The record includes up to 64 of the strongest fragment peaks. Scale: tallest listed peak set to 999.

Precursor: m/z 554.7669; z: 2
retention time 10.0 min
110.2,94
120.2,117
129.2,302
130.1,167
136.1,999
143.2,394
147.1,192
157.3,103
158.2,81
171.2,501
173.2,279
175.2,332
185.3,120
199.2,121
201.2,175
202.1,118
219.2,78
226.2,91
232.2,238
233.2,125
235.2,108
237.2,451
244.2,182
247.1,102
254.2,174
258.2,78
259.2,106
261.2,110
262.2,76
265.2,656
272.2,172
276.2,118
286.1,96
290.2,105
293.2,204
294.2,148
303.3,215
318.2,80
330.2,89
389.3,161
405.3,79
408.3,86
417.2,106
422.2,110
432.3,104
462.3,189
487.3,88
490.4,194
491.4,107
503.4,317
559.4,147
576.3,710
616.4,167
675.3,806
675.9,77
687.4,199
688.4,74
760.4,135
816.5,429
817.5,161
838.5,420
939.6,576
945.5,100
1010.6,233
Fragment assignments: y1 +R (175.2), y2 +Q (303.3), y3 +E (432.3), y4 +A (503.4), y5 +I (616.4), y6 +A (687.4), y7 +E (816.5), y8 +E (945.5), b2 +YE (293.2), b3 +E (422.2), y1-H2O (157.3), b3-NH3 (405.3), a2 (265.2), y6+i (688.4), y7+i (817.5)
Peptide call: YEEAIAEQR
Match confidence: 0.99
Molecular formula: C47H73N13O18 | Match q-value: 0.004 | From protein: Kinectin isoform X1 (LOC409414, A0A7M7L2R2) | Location: 33-41 | Species: Apis mellifera | Cleavage: one end was not made by the enzyme | Order taken from the database: none

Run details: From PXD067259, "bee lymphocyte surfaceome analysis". The sample was taken from Apis mellifera. The sample: material: hemocytes; extract: cell-surface tryptic shaving peptides. Protease for the digest: trypsin. These are HCD spectra acquired on Orbitrap Exploris 240. Fragments were measured at unit resolution, so match them within 0.5 m/z.